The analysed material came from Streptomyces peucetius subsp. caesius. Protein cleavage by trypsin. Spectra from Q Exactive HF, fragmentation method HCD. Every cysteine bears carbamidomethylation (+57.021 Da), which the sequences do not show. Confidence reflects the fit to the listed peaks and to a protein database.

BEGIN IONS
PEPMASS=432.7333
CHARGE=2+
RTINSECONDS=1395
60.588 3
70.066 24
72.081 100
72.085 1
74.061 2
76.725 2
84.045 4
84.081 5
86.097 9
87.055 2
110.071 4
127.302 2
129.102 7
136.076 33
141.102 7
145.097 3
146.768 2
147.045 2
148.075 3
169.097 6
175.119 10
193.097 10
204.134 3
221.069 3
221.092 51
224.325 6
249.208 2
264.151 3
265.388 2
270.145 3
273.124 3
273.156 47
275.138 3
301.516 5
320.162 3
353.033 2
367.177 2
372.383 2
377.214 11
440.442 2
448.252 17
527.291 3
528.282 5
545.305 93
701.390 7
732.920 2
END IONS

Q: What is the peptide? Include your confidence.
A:
1. YGVPATTR: 99%

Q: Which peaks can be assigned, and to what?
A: 72.081 [imm(V)], 545.305 [y5], 221.092 [b2], 273.156 [y5++], 136.076 [imm(Y)], 70.066 [imm(P)], 448.252 [y4], 377.214 [y3], 175.119 [y1], 193.097 [a2], 141.102 [int PA-CO], 701.390 [y7], 169.097 [int PA], 528.282 [y5-NH3], 264.151 [y5-H2O++], 270.145 [int PAT], 320.162 [b3], 527.291 [y5-H2O], 74.061 [imm(T)]

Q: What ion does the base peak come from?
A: The peak at m/z 72.081 is assigned to imm(V), which represents the immonium ion of valine.

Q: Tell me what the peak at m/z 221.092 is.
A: That peak, m/z 221.092, is b2: the first 2 residues (YG), charge 1+.